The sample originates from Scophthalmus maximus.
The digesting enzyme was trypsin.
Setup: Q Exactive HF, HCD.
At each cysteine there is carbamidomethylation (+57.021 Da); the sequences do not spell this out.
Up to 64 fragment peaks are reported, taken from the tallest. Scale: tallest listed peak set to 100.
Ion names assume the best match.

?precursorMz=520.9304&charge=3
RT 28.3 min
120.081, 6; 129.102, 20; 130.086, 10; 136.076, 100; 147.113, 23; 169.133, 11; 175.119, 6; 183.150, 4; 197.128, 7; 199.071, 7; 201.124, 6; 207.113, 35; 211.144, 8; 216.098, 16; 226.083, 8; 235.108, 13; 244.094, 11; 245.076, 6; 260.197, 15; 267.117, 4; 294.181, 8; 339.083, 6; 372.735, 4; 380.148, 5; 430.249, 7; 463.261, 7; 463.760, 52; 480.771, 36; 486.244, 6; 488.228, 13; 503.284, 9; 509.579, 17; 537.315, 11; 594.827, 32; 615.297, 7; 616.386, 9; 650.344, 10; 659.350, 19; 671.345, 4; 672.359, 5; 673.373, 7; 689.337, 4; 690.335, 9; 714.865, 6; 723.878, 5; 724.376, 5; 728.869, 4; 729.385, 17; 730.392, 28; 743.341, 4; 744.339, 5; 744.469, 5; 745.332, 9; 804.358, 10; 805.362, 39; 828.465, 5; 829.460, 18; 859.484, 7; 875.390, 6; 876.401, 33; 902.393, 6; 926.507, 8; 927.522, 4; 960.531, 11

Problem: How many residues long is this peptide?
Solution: It has 13 residues.

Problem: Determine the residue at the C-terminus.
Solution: K, that is, lysine.

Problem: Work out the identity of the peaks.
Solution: y1 +K at 147.113 | y2 +I at 260.197 | y4 +NE at 503.284 | y6 +KL at 744.469 | y6++ at 372.735 | y7 +D at 859.484 | y7++ at 430.249 | y8 +T at 960.531 | y8++ at 480.771 | y9++ +I at 537.315 | y10++ +D at 594.827 | y11++ +E at 659.350 | y12++ +E at 723.878 | b2 +NE at 244.094 | y1-H2O at 129.102 | y1-NH3 at 130.086 | y11-H2O++ at 650.344 | y12-H2O++ at 714.865 | b2-H2O at 226.083 | a2 at 216.098 | y12++ M+1 at 724.376

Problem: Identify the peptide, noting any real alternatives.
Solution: NEEDITDKLNEIK - 99%

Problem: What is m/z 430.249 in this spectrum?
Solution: What appears at m/z 430.249 is y7++, namely the last 7 residues (DKLNEIK), charge 2+.

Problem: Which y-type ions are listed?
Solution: y1, y2, y4, y6, y7, y8, y9, y10, y11 and y12.